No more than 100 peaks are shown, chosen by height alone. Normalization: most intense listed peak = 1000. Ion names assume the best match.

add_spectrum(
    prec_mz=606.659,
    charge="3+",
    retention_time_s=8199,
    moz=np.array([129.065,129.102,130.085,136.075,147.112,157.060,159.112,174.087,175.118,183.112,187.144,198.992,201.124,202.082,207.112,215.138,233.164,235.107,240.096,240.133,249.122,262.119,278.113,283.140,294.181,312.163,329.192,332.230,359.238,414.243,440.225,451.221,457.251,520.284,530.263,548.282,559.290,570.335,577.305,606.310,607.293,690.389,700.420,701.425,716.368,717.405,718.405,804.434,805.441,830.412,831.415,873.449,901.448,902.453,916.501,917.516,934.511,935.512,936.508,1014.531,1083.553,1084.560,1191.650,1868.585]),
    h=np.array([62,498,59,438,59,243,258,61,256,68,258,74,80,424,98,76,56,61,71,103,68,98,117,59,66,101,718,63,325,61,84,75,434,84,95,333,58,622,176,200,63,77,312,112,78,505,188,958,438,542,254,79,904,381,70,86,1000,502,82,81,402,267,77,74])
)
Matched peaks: y1+ (175.118), a2+ (183.112), internal-VT (201.124), internal-SF-CO (207.112), internal-SF (235.107), internal-PAN (283.140), y3-NH3+ (312.163), y3+ (329.192), y4-NH3+ (440.225), y4+ (457.251), a5+ (520.284), b5+ (548.282), y5+ (570.335), b7+ (716.368), y6+ (717.405), y6+ 13C (718.405), y7+ (804.434), y7+ 13C (805.441), b8+ (830.412), b8+ 13C (831.415), a9+ (873.449), b9+ (901.448), b9+ 13C (902.453), y8+ (917.516), b10+ (1014.531), b11-H2O+ (1083.553), b11-H2O+ 13C (1084.560)
Leading candidate: (-17.03)-QVVTHPANALSFLQPGR
Chance of being right: 0.99
Mods: cyclisation to pyroglutamate on the N-terminus
Chemical formula: C82H128N24O23
Share of listed intensity explained: 56%
Source protein: ATP-dependent RNA helicase DOB1 (MTR4, P47047)
Order taken from the database: Q1-H5, P6-A7, P15-G16

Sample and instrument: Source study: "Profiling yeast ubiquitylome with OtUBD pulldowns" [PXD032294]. The sample derives from Saccharomyces cerevisiae. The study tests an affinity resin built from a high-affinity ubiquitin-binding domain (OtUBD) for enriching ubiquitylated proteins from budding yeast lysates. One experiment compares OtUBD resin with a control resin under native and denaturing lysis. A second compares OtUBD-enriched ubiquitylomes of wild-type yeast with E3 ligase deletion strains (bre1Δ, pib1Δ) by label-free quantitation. Experimental condition: material: whole cell lysate, affinity pulldown eluate; medium: YPD; time: mid-exponential phase. Protease used: trypsin. Spectra from Q Exactive.